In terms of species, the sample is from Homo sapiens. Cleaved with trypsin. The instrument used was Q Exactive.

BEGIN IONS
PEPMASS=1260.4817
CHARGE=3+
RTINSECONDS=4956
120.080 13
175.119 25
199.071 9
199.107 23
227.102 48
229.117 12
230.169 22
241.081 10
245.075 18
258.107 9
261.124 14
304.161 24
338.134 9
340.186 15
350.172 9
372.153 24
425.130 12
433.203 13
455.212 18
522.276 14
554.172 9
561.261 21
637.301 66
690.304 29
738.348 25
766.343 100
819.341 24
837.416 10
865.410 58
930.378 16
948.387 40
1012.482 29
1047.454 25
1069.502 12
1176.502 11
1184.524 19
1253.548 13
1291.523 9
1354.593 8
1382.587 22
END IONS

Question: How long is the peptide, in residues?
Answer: Number of residues: 28.

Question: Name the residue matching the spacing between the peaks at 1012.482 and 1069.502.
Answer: The residue mass of glycine (G) is 57.021, which matches the gap of 57.020.

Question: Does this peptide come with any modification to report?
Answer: Yes, the following: a TMT 6/10/11-plex tag on the N-terminus, phosphorylation on S9 and phosphorylation on S17.

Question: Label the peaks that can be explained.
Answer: y1 +R = 175.119, y2 +E = 304.161, y3 +E = 433.203, y4 +Q = 561.261, y5 +E = 690.304, y6 +E = 819.341, y7 +E = 948.387, y8 +V = 1047.454, y9 +E = 1176.502, y10 +D = 1291.523, b2 +[TMT6plex]-YE = 522.276, b3 +D = 637.301, b4 +E = 766.343, b5 +V = 865.410, b6 +F = 1012.482, b7 +G = 1069.502, b8 +D = 1184.524, y7-H2O = 930.378, b9-H3PO4 = 1253.548, b10-H3PO4 = 1382.587, a4 = 738.348, a5 = 837.416, internal-EP-CO = 199.107, internal-EP = 227.102, internal-EV = 229.117, internal-ED = 245.075, internal-EQ = 258.107, internal-PEL = 340.186, internal-PELD = 455.212, imm. F = 120.080, tag ion = 230.169

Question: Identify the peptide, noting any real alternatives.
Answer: [TMT6plex]-YEDEVFGDS[Phospho]EPELDEES[Phospho]EDEVEEEQEER, probability 99%

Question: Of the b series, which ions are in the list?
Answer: b2, b3, b4, b5, b6, b7 and b8.

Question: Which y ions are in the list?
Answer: y1, y2, y3, y4, y5, y6, y7, y8, y9 and y10.

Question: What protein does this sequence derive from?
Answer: Ras GTPase-activating protein-binding protein 2 (G3BP2, Q9UN86), residues 133 to 160.

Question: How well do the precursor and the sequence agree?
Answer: From the calculated m/z, 1260.4800, an error of +1.3 ppm follows.